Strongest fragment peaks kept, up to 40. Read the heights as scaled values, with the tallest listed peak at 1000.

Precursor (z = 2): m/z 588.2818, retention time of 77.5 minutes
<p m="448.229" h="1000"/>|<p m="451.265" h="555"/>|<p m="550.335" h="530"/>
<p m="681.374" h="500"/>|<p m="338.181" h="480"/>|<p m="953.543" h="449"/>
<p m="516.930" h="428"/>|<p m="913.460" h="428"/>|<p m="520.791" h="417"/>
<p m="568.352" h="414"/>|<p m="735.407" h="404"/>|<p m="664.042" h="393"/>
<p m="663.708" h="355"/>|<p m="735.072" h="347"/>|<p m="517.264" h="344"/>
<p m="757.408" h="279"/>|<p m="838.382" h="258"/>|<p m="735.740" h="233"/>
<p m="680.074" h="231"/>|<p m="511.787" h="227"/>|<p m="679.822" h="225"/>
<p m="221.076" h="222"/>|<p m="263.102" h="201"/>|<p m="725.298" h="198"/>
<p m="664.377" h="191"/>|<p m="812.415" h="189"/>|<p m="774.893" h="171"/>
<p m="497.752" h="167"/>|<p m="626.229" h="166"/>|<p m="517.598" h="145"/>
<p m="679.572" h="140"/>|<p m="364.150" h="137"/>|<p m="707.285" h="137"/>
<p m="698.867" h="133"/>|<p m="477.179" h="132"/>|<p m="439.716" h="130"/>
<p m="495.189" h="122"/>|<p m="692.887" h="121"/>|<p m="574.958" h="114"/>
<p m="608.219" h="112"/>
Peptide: FDTMMVLYR
Probability: 0.99
PTMs: none | Precursor error: -2.1 ppm | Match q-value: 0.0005 | Neutral mass: 1174.549 Da | Residues the ladder does not order: F1-D2, Y8-R9
Assigned peaks:
<p m="448.229" h="1000"/> [y7-H2O(2+)]|<p m="451.265" h="555"/> [y3]|<p m="550.335" h="530"/> [y4]
<p m="681.374" h="500"/> [y5]|<p m="338.181" h="480"/> [y2]|<p m="953.543" h="449"/> [unassigned]
<p m="516.930" h="428"/> [unassigned]|<p m="913.460" h="428"/> [y7]|<p m="520.791" h="417"/> [unassigned]
<p m="568.352" h="414"/> [unassigned]|<p m="735.407" h="404"/> [unassigned]|<p m="664.042" h="393"/> [unassigned]
<p m="663.708" h="355"/> [unassigned]|<p m="735.072" h="347"/> [unassigned]|<p m="517.264" h="344"/> [unassigned]
<p m="757.408" h="279"/> [unassigned]|<p m="838.382" h="258"/> [b7]|<p m="735.740" h="233"/> [unassigned]
<p m="680.074" h="231"/> [unassigned]|<p m="511.787" h="227"/> [unassigned]|<p m="679.822" h="225"/> [unassigned]
<p m="221.076" h="222"/> [unassigned]|<p m="263.102" h="201"/> [b2]|<p m="725.298" h="198"/> [b6]
<p m="664.377" h="191"/> [unassigned]|<p m="812.415" h="189"/> [y6]|<p m="774.893" h="171"/> [unassigned]
<p m="497.752" h="167"/> [unassigned]|<p m="626.229" h="166"/> [b5]|<p m="517.598" h="145"/> [unassigned]
<p m="679.572" h="140"/> [unassigned]|<p m="364.150" h="137"/> [b3]|<p m="707.285" h="137"/> [b6-H2O]
<p m="698.867" h="133"/> [unassigned]|<p m="477.179" h="132"/> [b4-H2O]|<p m="439.716" h="130"/> [unassigned]
<p m="495.189" h="122"/> [b4]|<p m="692.887" h="121"/> [unassigned]|<p m="574.958" h="114"/> [unassigned]
<p m="608.219" h="112"/> [b5-H2O]

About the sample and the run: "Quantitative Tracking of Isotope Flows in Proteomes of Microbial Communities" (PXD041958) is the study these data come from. Conditions of this sample: organism: acid mine drainage microbial community; material: biofilm; time: time point 0; setting: laboratory bioreactor, 40 °C, aerobic. Enzymatic digestion was performed using trypsin. Acquired on LTQ Orbitrap Velos with CID.